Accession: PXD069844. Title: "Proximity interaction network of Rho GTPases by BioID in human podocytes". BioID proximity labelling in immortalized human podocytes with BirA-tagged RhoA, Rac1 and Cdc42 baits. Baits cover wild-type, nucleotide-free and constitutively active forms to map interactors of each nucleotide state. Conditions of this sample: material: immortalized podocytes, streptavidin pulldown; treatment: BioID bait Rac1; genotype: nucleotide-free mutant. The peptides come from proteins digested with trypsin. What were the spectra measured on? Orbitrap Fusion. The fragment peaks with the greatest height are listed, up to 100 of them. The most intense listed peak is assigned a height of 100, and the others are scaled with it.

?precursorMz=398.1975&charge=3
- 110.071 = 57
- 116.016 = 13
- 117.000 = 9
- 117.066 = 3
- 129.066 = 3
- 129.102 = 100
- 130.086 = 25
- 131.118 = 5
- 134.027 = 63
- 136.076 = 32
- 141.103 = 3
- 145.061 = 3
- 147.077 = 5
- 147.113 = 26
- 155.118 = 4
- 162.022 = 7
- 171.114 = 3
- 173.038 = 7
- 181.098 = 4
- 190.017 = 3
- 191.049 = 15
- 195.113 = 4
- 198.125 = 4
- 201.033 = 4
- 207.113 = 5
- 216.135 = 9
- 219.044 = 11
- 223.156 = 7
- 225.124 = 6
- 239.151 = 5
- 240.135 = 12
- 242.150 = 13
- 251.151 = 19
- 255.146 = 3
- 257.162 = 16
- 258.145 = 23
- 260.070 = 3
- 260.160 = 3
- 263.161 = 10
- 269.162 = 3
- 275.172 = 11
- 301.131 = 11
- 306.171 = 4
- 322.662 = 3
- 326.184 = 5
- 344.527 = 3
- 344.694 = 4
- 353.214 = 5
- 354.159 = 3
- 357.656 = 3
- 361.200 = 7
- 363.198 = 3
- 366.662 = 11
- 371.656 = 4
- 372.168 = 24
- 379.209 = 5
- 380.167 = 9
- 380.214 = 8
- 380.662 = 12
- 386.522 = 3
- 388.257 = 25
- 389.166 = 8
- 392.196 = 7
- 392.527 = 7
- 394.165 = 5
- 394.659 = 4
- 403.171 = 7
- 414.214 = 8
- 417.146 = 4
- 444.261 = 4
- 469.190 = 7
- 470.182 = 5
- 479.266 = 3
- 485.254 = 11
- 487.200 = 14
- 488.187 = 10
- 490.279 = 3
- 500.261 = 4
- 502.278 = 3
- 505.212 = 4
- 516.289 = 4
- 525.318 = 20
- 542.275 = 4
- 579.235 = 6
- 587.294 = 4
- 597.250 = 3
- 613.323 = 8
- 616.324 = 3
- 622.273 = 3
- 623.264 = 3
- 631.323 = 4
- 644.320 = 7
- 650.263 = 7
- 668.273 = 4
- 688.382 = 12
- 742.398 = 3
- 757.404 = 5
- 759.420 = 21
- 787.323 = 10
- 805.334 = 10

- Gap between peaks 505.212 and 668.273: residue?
  The observed gap, 163.061, agrees with the residue mass of tyrosine (Y), 163.063.

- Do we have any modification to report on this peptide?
  Yes. To report: carboxymethylation on C1.

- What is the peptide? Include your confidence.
  C(+58.01)GSKAYHLQK
Confidence: 0.99

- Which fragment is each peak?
  imm H	110.071
internal GS-CO	117.066
y1-H2O	129.102
y1-NH3	130.086
a1	134.027
imm Y	136.076
internal GS	145.061
y1	147.113
a2	191.049
internal SK-H2O	198.125
b2-H2O	201.033
internal SK	216.135
b2	219.044
internal HL-CO	223.156
internal LQ	242.150
internal HL	251.151
y2-H2O	257.162
y2-NH3	258.145
y4²⁺	263.161
y2	275.172
internal YH	301.131
y9³⁺	344.527
y5²⁺	344.694
internal AYH	372.168
internal HLQ	379.209
y6²⁺	380.214
y3	388.257
precursor-H2O³⁺	392.196
precursor-NH3³⁺	392.527
b7-H2O²⁺	394.165
b7-NH3²⁺	394.659
b7²⁺	403.171
internal YHL	414.214
b4-NH3	417.146
y7²⁺	444.261
y8-NH3²⁺	479.266
internal AYHL	485.254
b5-H2O	487.200
b5-NH3	488.187
internal KAYH	500.261
b5	505.212
y9²⁺	516.289
y4	525.318
internal YHLQ	542.275
b6-H2O	650.263
b6	668.273
y5	688.382
y6-NH3	742.398
y6	759.420
b7-H2O	787.323
b7	805.334